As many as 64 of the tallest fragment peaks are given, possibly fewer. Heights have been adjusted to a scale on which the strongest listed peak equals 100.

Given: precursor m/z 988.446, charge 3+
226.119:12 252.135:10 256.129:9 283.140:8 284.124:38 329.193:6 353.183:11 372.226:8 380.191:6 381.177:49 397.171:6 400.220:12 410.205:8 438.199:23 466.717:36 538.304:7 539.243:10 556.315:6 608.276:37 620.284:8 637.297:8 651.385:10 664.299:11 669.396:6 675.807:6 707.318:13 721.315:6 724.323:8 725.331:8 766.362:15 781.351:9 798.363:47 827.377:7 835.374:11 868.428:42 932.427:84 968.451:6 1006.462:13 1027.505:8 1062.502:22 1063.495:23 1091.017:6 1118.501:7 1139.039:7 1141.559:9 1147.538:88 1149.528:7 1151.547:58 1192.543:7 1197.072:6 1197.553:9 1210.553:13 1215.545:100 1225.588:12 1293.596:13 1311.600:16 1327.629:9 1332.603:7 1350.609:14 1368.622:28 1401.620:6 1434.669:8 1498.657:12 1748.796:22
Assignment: GPP[+15.9949]GPAGSSGPQGFTGPPGEPGEAGASGP[+15.9949]M[+15.9949]GPR
Estimated probability: 0.25
Not ruled out: none of these, 0.75
Observed mass: 2962.316 Da
What each peak is: {"int PQ": 226.119, "int GPP": 252.135, "int TGP": 256.129, "int GPQ": 283.140, "int PGE": 284.124, "y3": 329.193, "int TGPP": 353.183, "int PPGE": 381.177, "int PGEPG": 438.199, "y10++": 466.717, "y13++": 608.276, "b8": 637.297, "b9": 724.323, "y17-CH4SO++": 766.362, "b10": 781.351, "y17++": 798.363, "y10-CH4SO": 868.428, "y10": 932.427, "b12": 1006.462, "y12": 1118.501, "y13-CH4SO": 1151.547, "b14-H2O": 1192.543, "b14": 1210.553, "y13": 1215.545, "b15-H2O": 1293.596, "b15": 1311.600, "b16-H2O": 1350.609, "b16": 1368.622, "y15": 1401.620, "y16-CH4SO": 1434.669, "y16": 1498.657, "b20": 1748.796}

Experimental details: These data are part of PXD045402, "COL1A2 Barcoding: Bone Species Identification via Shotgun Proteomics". The study develops a collagen (COL1A2) protein barcoding method that identifies the species of fragmentary bones by shotgun proteomics and sequence database searches. Bone samples from 30 vertebrate species, from mammals to fish, were analysed. The sample: material: bone; organism: Xiphias gladius (swordfish); extract: EDTA-decalcified, heat-gelatinized collagen, trypsin digest. Digestion enzyme: trypsin. The fragmentation method was HCD, and the measurements were made on Q Exactive.